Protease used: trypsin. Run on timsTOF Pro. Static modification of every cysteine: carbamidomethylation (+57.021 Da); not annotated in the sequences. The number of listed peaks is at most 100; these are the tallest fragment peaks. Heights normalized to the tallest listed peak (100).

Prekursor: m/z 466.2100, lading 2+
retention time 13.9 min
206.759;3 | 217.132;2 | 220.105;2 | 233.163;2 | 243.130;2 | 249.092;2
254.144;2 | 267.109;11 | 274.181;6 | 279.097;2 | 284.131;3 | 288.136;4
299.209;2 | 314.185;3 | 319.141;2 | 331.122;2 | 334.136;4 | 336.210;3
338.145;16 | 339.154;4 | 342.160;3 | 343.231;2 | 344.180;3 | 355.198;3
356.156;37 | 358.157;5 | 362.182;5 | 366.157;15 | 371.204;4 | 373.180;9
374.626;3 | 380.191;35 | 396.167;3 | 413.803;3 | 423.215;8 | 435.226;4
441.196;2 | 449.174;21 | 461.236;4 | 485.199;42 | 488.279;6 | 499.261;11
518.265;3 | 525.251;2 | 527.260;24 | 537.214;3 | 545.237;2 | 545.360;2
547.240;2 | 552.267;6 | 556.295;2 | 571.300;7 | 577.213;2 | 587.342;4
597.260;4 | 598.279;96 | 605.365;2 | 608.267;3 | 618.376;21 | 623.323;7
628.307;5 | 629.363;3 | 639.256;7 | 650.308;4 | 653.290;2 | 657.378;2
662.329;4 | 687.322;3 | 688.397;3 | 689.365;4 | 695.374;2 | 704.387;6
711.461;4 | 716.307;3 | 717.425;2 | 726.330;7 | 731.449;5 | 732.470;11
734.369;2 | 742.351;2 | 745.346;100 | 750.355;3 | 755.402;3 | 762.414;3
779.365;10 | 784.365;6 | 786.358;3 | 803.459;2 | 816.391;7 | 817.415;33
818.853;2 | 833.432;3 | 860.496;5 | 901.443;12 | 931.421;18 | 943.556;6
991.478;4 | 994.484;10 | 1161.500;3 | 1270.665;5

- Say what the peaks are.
  y3: 356.156
y4: 485.199
y5: 598.279
y6: 745.346
y6++: 373.180
y7: 816.391
b3: 334.136
b7: 784.365
y3-H2O: 338.145
parent: 931.421
LEH-H2O internal: 362.182
LEH internal: 380.191
AFLE internal: 461.236
FLEH internal: 527.260

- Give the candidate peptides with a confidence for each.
  DAFLEHAE (almost certain, 99%)